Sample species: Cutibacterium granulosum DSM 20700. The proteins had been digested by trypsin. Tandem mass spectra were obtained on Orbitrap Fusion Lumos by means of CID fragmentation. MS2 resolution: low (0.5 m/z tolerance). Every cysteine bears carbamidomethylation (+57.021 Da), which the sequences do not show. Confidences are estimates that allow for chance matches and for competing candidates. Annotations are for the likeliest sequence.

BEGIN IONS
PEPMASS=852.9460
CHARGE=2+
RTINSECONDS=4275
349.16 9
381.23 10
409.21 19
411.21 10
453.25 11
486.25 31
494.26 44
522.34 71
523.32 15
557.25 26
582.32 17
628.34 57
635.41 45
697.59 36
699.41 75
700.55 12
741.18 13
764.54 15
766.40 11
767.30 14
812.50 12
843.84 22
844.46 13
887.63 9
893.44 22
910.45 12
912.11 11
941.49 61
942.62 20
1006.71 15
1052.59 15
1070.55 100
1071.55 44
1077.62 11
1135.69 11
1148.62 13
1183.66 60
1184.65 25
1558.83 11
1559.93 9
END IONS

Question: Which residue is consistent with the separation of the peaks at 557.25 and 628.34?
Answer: The gap comes to 71.09. The residue that fits is alanine (A), residue mass 71.04.

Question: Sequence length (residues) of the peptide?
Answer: It has 16 residues.

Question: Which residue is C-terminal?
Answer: K, that is, lysine.

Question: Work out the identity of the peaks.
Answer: 349.16 y3+ +SDK, 486.25 y4+ +H, 557.25 y5+ +A, 628.34 y6+ +A, 699.41 y7+ +A, 812.50 y8+ +I, 941.49 y9+ +E, 1070.55 y10+ +E, 1183.66 y11+ +I, 697.59 y13++ +PI, 741.18 y14++ +S, 409.21 b4+, 522.34 b5+ +I, 635.41 b6+ +I, 764.54 b7+ +E, 893.44 b8+ +E, 1006.71 b9+ +I, 1077.62 b10+ +A, 1148.62 b11+ +A, 1558.83 b15+, 1052.59 y10-H2O+, 381.23 a4+, 494.26 a5+, 843.84 precursor-H2O++, 523.32 b5+ 13C, 700.55 y7+ 13C, 942.62 y9+ 13C, 1071.55 y10+ 13C, 1184.65 y11+ 13C, 1559.93 b15+ 13C

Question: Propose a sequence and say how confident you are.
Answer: {"[Gln->pyro-Glu]-QLSPIIEEIAAAHSDK": "99%"}

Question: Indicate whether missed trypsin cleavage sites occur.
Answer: No missed cleavages.

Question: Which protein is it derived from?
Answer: Thioredoxin (H641_03058, U1GKU2), residues 37 to 52.

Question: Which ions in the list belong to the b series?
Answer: b4, b5, b6, b7, b8, b9, b10, b11 and b15.